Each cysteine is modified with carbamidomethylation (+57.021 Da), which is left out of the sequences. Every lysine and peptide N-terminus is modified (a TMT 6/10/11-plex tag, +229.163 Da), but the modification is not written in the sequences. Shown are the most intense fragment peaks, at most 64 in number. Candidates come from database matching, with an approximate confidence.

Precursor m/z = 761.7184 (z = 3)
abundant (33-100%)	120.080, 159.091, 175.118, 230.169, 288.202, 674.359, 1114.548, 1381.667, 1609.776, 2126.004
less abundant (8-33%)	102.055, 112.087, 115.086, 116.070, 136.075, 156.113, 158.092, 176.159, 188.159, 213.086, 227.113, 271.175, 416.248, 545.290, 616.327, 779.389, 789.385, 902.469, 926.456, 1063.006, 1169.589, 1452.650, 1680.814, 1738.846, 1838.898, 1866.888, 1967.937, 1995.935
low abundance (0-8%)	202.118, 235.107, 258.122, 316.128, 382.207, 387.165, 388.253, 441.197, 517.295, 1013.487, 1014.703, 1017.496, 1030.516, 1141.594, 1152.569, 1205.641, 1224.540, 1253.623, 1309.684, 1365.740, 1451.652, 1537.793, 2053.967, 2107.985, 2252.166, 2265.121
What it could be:
* WEAYFSRPDIDAWELR [99%]
Mass error: +0.5 ppm
Explained intensity: 82%
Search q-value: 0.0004
Protein match: Cytochrome c oxidase subunit 5A, mitochondrial (NEMVEDRAFT_v1g175253, A7SX99)
Residues: 17-32
Species: Nematostella vectensis
Residues the ladder does not order: none
Fragment assignments: [(288.20, "y2"), (175.12, "y1"), (674.36, "y5"), (1609.78, "b11"), (230.17, "cleaved tag"), (1381.67, "b9"), (120.08, "imm. F"), (159.09, "imm. W"), (1114.55, "y9"), (779.39, "b4"), (902.47, "y7"), (616.33, "b3"), (1995.94, "b14"), (136.08, "imm. Y"), (1680.81, "b12"), (158.09, "y1-NH3"), (545.29, "b2"), (1169.59, "b7"), (271.18, "y2-NH3"), (1866.89, "b13"), (112.09, "imm. R-NH3"), (416.25, "b1"), (1838.90, "a13"), (213.09, "PD internal"), (1967.94, "a14"), (1738.85, "y14"), (789.39, "y6"), (926.46, "b5"), (102.06, "imm. E"), (388.25, "a1"), (1141.59, "a7"), (441.20, "PDID internal"), (1017.50, "y8"), (1152.57, "b7-NH3"), (258.12, "AW internal"), (387.17, "AWE internal"), (1013.49, "b6"), (1253.62, "y10-NH3"), (235.11, "AY internal"), (316.13, "WE internal"), (517.30, "a2")]

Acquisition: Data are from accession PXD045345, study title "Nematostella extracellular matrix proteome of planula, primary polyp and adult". The sample is from Nematostella vectensis. Experimental condition: material: decellularized mesoglea (extracellular matrix). Cleavage enzyme: trypsin. The instrument was Q Exactive.